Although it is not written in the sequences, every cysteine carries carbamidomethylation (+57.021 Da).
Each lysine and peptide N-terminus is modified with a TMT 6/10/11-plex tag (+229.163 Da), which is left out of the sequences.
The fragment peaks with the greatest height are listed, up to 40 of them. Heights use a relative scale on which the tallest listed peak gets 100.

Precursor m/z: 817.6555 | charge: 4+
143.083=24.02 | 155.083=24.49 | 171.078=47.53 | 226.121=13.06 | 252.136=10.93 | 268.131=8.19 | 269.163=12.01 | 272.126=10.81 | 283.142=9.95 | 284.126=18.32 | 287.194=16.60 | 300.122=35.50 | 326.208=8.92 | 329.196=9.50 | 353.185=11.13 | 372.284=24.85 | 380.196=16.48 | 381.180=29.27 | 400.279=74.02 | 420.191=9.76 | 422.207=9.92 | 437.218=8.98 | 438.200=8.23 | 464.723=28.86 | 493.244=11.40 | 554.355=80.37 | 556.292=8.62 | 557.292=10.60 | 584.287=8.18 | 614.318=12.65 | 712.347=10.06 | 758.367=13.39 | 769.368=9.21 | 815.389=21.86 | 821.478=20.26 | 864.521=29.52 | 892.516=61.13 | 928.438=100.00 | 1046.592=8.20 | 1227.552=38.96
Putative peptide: GLPGPP(+15.99)GAPGPQGFQGPPGEP(+15.99)GEP(+15.99)GGSGPMGPR 0.35
Neutral mass: 3266.593 Da
Annotated peaks: 143.083: internal-P(+15.99)G-CO; 155.083: internal-PG; 171.078: internal-P(+15.99)G; 226.121: internal-PQ; 252.136: internal-PGP; 268.131: internal-GPP(+15.99); 283.142: internal-GPQ; 284.126: internal-PGE; 287.194: b1; 300.122: internal-GEP(+15.99); 329.196: y3; 372.284: a2; 380.196: internal-PGPQ; 381.180: internal-PPGE; 400.279: b2; 422.207: internal-PGPP(+15.99)G; 437.218: internal-PGPQG; 464.723: y10++; 493.244: internal-PGPP(+15.99)GA; 554.355: b4; 557.292: y5; 584.287: internal-PGPQGF; 614.318: y6; 758.367: y8; 815.389: y9; 821.478: b7; 864.521: a8; 892.516: b8; 928.438: y10; 1046.592: b10; 1227.552: y13

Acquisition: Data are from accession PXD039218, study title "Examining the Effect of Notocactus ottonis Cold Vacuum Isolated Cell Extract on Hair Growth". The sample: organism: Mus musculus; material: skin; treatment: vehicle (propylene glycol, ethanol, water); time: 1 week; fraction: 4. Digestion of the proteins employed trypsin. Fragmentation: HCD; instrument: Q Exactive.